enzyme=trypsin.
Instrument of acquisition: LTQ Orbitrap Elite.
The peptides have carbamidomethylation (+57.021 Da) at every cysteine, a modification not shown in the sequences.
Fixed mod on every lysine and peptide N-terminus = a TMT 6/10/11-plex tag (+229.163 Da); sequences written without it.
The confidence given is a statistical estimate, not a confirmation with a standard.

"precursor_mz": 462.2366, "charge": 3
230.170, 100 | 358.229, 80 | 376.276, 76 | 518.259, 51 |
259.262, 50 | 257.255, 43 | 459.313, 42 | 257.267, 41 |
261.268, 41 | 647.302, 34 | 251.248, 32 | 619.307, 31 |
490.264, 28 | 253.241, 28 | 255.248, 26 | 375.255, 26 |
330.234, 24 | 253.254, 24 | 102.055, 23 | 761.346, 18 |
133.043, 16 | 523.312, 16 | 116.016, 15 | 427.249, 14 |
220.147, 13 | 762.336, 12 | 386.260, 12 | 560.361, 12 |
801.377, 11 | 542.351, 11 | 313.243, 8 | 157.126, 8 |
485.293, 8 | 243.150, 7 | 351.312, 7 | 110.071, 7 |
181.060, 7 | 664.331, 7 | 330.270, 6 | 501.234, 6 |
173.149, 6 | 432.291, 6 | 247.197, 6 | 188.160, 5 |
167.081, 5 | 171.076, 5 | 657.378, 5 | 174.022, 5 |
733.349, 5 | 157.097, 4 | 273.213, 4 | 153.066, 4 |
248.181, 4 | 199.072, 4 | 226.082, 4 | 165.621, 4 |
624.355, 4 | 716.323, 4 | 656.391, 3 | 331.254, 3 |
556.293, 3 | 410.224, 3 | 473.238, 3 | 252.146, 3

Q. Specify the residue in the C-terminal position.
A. Lysine, symbol K.

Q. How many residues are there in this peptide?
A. It has 7 residues.

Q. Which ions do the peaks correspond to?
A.
* 376.276 = y1
* 523.312 = y2
* 624.355 = y3
* 358.229 = b1
* 518.259 = b2
* 647.302 = b3
* 761.346 = b4
* 459.313 = y2-CH4SO
* 560.361 = y3-CH4SO
* 501.234 = b2-NH3
* 330.234 = a1
* 490.264 = a2
* 619.307 = a3
* 733.349 = a4
* 102.055 = E immonium
* 133.043 = C(cam) immonium
* 230.170 = whole tag

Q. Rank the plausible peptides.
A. QCENTM[+15.9949]K (high)

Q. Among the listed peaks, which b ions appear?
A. b1, b2, b3 and b4.

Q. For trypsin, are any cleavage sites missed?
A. No, none.

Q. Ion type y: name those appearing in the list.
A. y1, y2 and y3.

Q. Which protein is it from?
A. Dermatopontin (MGAL_10B003483, A0A8B6EBN9), residues 123 to 129 (shared; other genes: 1).